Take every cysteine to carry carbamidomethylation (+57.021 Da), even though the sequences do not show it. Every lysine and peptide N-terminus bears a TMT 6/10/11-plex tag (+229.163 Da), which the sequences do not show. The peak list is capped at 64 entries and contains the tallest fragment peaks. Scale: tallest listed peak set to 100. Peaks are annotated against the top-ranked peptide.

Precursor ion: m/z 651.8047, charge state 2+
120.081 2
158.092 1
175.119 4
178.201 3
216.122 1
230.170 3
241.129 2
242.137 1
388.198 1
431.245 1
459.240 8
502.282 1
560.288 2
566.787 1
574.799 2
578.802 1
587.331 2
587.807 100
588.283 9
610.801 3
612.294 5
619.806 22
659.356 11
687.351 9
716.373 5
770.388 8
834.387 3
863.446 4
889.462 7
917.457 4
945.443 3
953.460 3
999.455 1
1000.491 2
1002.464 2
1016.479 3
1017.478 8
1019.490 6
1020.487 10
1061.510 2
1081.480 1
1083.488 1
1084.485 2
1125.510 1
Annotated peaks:
y1	175.119
b3	459.240
b4	588.283
b5	687.351
b6	834.387
y1-NH3	158.092
b6-CH4SO	770.388
b7-CH4SO	917.457
a3	431.245
a4	560.288
a5	659.356
parent-CH4SO++	619.806
imm F	120.081
intact tag	230.170
Interpretation: GGDEVM(+15.99)FM(+15.99)R
Assignment confidence: 90%
Formula: C51[13C]4H88N13[15N]O18S2
Explained intensity: 32%
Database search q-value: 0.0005
Protein match: Translocation protein SEC63 homolog (Sec63, Q8VHE0)
Residues: 136-144
Neutral mass: 1301.595 Da

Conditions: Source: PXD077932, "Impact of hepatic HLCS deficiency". Organism: Mus musculus. Recorded for this sample: run type: fraction series; material: liver; genotype: Hlcs floxed; time: 24 h fasted; tmt mix: eGFP-injected control and iCre-injected Hlcs liver knockout; fraction: 6. Proteolysis: trypsin. Mass spectrometer Orbitrap Fusion Lumos, fragmentation HCD.